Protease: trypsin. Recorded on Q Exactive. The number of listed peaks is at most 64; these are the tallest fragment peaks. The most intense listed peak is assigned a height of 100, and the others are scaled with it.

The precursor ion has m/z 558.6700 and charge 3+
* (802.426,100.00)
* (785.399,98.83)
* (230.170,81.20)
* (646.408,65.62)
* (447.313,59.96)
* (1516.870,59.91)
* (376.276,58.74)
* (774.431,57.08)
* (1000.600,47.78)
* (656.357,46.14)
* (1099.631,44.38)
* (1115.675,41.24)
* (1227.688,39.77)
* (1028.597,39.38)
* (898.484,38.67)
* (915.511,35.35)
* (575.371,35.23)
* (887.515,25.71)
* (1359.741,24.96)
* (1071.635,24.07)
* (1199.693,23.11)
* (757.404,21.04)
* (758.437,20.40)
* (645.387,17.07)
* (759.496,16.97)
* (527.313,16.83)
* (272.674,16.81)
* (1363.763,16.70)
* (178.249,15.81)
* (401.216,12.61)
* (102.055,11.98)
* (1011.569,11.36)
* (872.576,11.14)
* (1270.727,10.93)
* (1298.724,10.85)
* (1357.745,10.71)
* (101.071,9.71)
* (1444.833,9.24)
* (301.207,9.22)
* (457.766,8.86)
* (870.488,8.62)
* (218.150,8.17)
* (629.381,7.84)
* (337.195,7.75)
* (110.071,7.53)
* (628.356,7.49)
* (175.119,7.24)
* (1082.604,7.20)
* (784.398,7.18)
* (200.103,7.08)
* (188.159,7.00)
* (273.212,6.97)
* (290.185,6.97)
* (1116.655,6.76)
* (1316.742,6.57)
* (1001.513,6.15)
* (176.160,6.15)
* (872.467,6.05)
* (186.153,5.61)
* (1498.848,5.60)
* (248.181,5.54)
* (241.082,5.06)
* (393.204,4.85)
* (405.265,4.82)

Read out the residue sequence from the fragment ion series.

Precursor (3+) at m/z 558.6700: neutral mass 1672.988 Da.

y series, C-terminal end first, starting from the mass of water plus a proton (19.018):
y1 376.276: +357.258 = K(+229.16)
y2 447.313: +71.037 = A
y3 575.371: +128.058 = Q
y4 646.408: +71.037 = A
y5 759.496: +113.088 = L/I
y6 872.576: +113.080 = L/I
Delta mass, final y ion to intact peptide (MH+): 801.42 = a gap, left open

b fragments, read from the N-terminus, starting with one proton (1.007):
b1 301.207: +300.200 = A with the terminal +229.16
b? 802.426: +501.219 = a gap, left open
b? 915.511: +113.085 = L/I
b? 1028.597: +113.086 = L/I
b? 1099.631: +71.034 = A
b? 1227.688: +128.057 = Q
b? 1298.724: +71.036 = A
Step from the final b ion to the whole peptide (MH+ - H2O): 357.26 = K(+229.16)

Combined: [TMT6plex]-A[501.219 Da]LLAQAK[TMT6plex]. These steps give only the mass of each gap. Mass does not tell L from I, so L stands for either.

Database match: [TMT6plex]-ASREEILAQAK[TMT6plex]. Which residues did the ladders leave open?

501.219 Da is SREE, whose residues add up to 501.218.
Total: 1672.988 Da calculated, 1672.988 Da from the precursor.

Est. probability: 99%
Annotation: 101.071 -> immonium Q; 102.055 -> immonium E; 200.103 -> internal AQ; 230.170 -> intact tag; 272.674 -> b3²⁺; 273.212 -> a1; 301.207 -> b1; 337.195 -> b4²⁺; 376.276 -> y1; 393.204 -> b5-NH3²⁺; 447.313 -> y2; 527.313 -> b3-NH3; 575.371 -> y3; 629.381 -> y4-NH3; 646.408 -> y4; 656.357 -> b4-NH3; 759.496 -> y5; 774.431 -> a5; 785.399 -> b5-NH3; 802.426 -> b5; 872.576 -> y6; 887.515 -> a6; 898.484 -> b6-NH3; 915.511 -> b6; 1000.600 -> a7; 1011.569 -> b7-NH3; 1028.597 -> b7; 1071.635 -> a8; 1082.604 -> b8-NH3; 1099.631 -> b8; 1199.693 -> a9; 1227.688 -> b9; 1270.727 -> a10; 1298.724 -> b10